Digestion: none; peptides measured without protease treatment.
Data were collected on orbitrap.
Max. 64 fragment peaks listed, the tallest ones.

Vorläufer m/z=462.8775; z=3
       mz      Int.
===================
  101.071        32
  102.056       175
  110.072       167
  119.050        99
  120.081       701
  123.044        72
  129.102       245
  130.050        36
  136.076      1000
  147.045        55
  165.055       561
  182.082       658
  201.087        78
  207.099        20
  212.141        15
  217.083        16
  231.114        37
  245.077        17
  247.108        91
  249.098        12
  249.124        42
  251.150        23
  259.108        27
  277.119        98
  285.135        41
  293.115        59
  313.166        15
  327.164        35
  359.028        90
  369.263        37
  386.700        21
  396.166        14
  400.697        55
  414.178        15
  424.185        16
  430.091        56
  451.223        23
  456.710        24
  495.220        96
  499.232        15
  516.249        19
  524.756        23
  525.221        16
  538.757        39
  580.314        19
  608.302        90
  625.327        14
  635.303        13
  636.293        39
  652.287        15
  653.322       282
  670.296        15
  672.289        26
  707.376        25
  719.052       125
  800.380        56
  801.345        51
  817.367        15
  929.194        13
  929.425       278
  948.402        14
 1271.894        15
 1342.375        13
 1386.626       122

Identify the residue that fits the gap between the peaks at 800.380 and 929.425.
It works out to 129.045, which fits glutamate (E) (residue mass 129.043).

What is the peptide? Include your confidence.
KMQQHFEFEY
Estimated probability: 99%

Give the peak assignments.
182.08 y1, 653.32 b5, 327.16 b5^2, 800.38 b6, 400.70 b6^2, 929.43 b7, 538.76 b8^2, 293.12 y2-18, 499.23 b4-17, 635.30 b5-18, 636.29 b5-17, 456.71 b7-17^2, 625.33 a5, 1386.63 precursor, 249.12 int(FE-28), 259.11 int(FE-18), 277.12 int(FE), 285.14 int(HF), 396.17 int(HFE-18), 414.18 int(HFE), 424.19 int(FEF), 525.22 int(MQQH), 101.07 Imm-Q, 102.06 Imm-E, 110.07 Imm-H, 120.08 Imm-F, 136.08 Imm-Y

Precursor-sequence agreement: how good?
The calculated value is m/z 462.8764, and the resulting error is +2.3 ppm.